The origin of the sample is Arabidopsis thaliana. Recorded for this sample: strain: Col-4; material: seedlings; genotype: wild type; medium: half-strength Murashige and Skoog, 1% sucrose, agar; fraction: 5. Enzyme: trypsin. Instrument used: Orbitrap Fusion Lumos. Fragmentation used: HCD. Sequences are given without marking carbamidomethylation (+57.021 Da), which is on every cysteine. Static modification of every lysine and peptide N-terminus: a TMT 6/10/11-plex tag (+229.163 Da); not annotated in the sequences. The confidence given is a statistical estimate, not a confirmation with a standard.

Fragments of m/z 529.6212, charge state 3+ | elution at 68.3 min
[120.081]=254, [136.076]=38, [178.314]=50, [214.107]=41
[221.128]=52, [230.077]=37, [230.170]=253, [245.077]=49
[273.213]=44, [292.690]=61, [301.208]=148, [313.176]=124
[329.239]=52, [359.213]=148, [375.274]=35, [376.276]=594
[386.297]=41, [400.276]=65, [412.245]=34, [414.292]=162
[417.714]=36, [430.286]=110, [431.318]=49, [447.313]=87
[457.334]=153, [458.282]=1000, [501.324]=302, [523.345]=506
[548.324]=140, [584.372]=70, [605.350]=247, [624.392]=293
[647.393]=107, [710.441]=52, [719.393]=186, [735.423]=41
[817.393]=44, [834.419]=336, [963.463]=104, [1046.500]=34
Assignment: EVFNDETFK (confidence 99%)
Mods: only the fixed ones
Calculated mass: 1585.8394 Da
Precursor error: +1.5 ppm
Share of listed intensity explained: 69%
Backbone bonds with an ion: 8 of 8
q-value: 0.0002
Fragment annotation:
- b2, 458.282
- y1, 376.276
- y2, 523.345
- b5, 834.419
- y3, 624.392
- immonium F, 120.081
- whole tag, 230.170
- b3, 605.350
- b4, 719.393
- b1, 359.213
- a2, 430.286
- b6, 963.463
- DE internal, 245.077
- b5-NH3, 817.393
- y4-H2O, 735.423
- ND internal, 230.077
- b7-H2O, 1046.500